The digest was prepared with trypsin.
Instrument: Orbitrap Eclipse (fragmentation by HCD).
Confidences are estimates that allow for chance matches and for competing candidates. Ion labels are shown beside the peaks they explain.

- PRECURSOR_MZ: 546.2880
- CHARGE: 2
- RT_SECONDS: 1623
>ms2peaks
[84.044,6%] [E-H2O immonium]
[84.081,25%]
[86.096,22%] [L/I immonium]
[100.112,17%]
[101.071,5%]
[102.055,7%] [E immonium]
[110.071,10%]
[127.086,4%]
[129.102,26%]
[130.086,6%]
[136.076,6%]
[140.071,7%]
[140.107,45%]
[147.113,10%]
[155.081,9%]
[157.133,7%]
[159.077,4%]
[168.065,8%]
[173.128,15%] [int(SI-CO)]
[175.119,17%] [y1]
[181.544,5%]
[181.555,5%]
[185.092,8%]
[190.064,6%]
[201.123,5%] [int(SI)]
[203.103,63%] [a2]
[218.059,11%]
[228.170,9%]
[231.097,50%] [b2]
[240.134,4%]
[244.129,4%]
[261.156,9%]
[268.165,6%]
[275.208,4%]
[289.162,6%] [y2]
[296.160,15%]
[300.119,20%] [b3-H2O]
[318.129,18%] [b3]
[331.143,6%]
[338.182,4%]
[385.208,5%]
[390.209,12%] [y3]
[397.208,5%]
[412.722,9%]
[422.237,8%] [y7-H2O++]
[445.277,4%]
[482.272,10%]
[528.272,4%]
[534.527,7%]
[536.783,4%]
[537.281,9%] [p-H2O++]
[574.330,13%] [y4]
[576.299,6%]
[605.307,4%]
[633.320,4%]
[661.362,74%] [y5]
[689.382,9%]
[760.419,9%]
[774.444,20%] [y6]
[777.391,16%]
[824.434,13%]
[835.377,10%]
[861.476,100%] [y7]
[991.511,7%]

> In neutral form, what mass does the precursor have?
The neutral mass is 1090.561 Da, from (m/z − 1.00728) × 2.

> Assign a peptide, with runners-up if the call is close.
  TESISK[Propionyl]TNR (90%)

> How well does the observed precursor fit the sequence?
The expected m/z is 546.2882, making the error -0.4 ppm.

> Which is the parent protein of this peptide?
MKI67 FHA domain-interacting nucleolar phosphoprotein (NIFK, Q9BYG3, Homo sapiens), residues 193 to 201.

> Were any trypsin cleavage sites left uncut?
No missed sites.